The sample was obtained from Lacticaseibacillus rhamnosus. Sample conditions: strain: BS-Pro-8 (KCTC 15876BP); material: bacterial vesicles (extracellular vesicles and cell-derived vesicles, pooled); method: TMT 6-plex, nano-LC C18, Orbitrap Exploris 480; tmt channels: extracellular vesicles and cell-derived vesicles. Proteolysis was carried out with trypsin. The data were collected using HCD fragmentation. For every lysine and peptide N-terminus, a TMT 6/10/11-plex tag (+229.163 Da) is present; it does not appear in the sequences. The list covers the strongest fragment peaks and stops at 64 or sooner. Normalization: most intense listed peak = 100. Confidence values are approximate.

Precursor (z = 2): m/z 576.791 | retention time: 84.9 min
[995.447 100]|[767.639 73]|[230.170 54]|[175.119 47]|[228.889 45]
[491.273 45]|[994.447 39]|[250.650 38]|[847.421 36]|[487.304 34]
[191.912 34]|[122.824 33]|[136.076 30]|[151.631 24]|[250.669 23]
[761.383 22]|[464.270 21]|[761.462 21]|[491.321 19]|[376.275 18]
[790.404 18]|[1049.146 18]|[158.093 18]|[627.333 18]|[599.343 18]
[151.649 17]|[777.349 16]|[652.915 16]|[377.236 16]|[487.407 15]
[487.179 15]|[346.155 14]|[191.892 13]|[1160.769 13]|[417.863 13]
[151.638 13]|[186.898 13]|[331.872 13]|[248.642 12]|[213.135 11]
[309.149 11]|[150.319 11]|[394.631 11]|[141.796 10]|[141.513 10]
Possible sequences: {"FSYYGMR": "98%"}
Monoisotopic mass: 1151.5637 Da | Explained intensity: 26% | Bonds covered: 6 of 6 | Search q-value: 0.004
Explained peaks: 136.08 = imm Y; 158.09 = y1-NH3; 175.12 = y1; 230.17 = whole tag; 346.16 = y3-NH3; 377.24 = b1; 464.27 = b2; 599.34 = a3; 627.33 = b3; 790.40 = b4; 847.42 = b5